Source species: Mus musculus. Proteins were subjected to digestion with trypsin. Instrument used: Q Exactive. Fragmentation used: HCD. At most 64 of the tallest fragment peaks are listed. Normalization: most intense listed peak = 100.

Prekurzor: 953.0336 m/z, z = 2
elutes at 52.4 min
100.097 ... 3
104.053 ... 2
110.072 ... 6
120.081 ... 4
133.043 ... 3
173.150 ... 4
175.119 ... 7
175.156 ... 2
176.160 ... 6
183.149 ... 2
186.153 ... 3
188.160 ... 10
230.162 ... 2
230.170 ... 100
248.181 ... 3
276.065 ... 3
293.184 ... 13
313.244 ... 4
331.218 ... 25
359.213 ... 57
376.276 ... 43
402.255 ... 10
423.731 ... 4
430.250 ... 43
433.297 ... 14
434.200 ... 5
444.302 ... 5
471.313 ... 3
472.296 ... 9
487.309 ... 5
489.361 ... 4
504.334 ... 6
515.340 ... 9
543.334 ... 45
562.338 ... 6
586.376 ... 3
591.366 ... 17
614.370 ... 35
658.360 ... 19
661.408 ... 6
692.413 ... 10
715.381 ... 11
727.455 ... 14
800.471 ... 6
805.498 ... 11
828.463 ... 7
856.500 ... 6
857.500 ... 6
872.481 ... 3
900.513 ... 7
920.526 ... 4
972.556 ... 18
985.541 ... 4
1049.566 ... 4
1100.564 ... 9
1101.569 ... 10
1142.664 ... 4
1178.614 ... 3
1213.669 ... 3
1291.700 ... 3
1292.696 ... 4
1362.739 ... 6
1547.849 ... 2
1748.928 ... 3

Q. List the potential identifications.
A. [+229.1629]-EALALEEDLTSQK[+229.1629] (near certain)

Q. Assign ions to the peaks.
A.
ion	m/z
whole tag	230.170
a1	331.218
b1	359.213
y1	376.276
a2	402.255
b2	430.250
y2-17	487.309
y2	504.334
a3	515.340
b3	543.334
a4	586.376
y3	591.366
b4	614.370
y4	692.413
b5	727.455
y5	805.498
b6	856.500
b6 isotope	857.500
y6	920.526
b7	985.541
y7	1049.566
b8	1100.564
b8 isotope	1101.569
y8	1178.614
y9	1291.700
y9 isotope	1292.696
y10	1362.739